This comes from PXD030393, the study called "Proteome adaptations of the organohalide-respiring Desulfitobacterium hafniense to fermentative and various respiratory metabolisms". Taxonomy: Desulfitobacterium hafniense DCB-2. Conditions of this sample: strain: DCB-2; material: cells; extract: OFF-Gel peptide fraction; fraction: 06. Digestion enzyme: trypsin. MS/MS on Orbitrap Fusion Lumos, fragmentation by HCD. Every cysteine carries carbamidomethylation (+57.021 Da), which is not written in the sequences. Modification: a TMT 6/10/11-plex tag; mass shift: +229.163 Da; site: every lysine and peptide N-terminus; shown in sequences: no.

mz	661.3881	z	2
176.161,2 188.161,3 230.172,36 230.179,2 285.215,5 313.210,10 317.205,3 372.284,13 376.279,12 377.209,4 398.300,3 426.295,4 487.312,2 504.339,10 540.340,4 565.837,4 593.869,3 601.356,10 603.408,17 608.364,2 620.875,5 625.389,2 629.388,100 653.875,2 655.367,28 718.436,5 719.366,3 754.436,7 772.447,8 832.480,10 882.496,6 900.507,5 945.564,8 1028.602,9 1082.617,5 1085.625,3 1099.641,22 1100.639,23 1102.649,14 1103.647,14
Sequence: M(ox)INDVQK
Certainty: very strong, 99%
Not ruled out: none found
Monoisotopic mass: 1320.7477 Da; Precursor mass error: +10.5 ppm; Explained intensity: 60%; Cleavages seen: 6 of 6; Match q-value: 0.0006; Protein: UPF0342 protein DSY2926 (DSY2926, Q24TC7); Location: 94-100; Organism: Desulfitobacterium hafniense; Observed mass: 1320.762 Da
Fragment ions: precursor-CH4SO^2 = 629.388, intact tag = 230.172, b4-CH4SO = 655.367, y3 = 603.408, y1 = 376.279, y2 = 504.339, y5 = 832.480, y6 = 945.564, b5-CH4SO = 754.436, b6-CH4SO = 882.496, y4 = 718.436, b2-CH4SO = 426.295, b3-CH4SO = 540.340, b1 = 377.209, b4 = 719.366, y2-NH3 = 487.312